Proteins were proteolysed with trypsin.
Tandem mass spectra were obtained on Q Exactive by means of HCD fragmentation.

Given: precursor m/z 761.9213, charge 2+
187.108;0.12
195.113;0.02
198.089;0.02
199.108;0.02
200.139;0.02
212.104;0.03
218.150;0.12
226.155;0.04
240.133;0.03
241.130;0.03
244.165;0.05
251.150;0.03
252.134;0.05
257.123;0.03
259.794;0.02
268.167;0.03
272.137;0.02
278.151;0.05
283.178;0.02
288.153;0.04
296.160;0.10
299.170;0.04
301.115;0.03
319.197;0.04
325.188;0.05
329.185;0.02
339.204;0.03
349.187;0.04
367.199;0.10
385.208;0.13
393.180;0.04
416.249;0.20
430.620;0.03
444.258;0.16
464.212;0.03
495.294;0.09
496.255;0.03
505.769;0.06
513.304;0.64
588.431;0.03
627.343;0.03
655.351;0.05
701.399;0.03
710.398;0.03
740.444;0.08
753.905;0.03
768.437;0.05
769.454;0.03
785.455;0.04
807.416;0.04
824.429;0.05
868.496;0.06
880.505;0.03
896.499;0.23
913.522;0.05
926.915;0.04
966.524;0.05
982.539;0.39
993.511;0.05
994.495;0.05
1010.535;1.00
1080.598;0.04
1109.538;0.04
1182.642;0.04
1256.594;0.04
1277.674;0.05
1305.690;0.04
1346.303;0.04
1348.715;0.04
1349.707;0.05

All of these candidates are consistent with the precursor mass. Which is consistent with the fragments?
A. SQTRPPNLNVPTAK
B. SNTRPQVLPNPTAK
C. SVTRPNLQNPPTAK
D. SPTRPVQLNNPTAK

It's C: SVTRPNLQNPPTAK. The counts of b and y ions that match are 4 for A, 7 for B, 16 for C and 4 for D.

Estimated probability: 99%
Peak identities: 187.108 -> b2, 195.113 -> internal-PP, 199.108 -> internal-PT, 200.139 -> y2-18, 212.104 -> internal-PN, 218.150 -> y2, 278.151 -> internal-PPT-18, 288.153 -> b3, 296.160 -> internal-PPT, 319.197 -> y3, 325.188 -> internal-PNL, 367.199 -> internal-PPTA, 416.249 -> y4, 444.258 -> b4, 495.294 -> y5-18, 505.769 -> b9^2+, 513.304 -> y5, 627.343 -> y6, 655.351 -> b6, 740.444 -> a7, 768.437 -> b7, 868.496 -> y8, 896.499 -> b8, 982.539 -> y9, 993.511 -> b9-17, 1010.535 -> b9, 1305.690 -> b12